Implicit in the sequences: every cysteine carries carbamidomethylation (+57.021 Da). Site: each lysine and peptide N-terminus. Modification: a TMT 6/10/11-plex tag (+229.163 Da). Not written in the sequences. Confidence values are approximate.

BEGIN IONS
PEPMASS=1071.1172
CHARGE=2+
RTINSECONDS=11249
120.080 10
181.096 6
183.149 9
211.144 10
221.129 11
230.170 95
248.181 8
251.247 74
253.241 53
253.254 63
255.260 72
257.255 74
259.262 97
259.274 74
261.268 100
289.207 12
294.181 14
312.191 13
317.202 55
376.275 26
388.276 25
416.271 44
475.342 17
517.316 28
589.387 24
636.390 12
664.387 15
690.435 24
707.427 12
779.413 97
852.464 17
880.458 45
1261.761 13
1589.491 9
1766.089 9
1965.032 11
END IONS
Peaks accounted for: {"y1 +K": 376.275, "y2 +V": 475.342, "y3 +N": 589.387, "y4 +T": 690.435, "y9": 1261.761, "b1 +S": 317.202, "b2 +V": 416.271, "b3 +T": 517.316, "b4 +F": 664.387, "b5 +D": 779.413, "b6 +T": 880.458, "a1": 289.207, "a2": 388.276, "a4": 636.390, "a6": 852.464, "internal-TPL-18": 294.181, "internal-TPL": 312.191, "Imm-F": 120.080, "tag ion": 230.170}
Peptide candidates:
1) SVTFDTPLTFLTNVK (99%)
Modified residues: only the fixed ones
Monoisotopic mass: 2140.2186 Da
Matched intensity: 46%
Cleavages seen: 10 of 14
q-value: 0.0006
Protein: Nuclear pore complex protein Nup210 (MGAL_10B008439, A0A8B6F7I0)
Protein positions: 1528-1542
Species: Mytilus galloprovincialis
Precursor neutral mass: 2140.220 Da

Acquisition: The analysed material came from Mytilus galloprovincialis. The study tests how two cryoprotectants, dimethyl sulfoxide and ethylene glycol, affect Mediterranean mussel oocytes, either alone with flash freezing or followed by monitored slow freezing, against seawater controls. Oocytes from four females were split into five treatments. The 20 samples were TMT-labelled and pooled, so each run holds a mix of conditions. Sample conditions: material: oocytes; multiplexed conditions: seawater control, DMSO 1.5 M, ethylene glycol 1.5 M, each cryoprotectant with flash freezing or monitored slow freezing; fraction: 8. Peptides were generated by digestion with trypsin. The data come from LTQ Orbitrap Elite.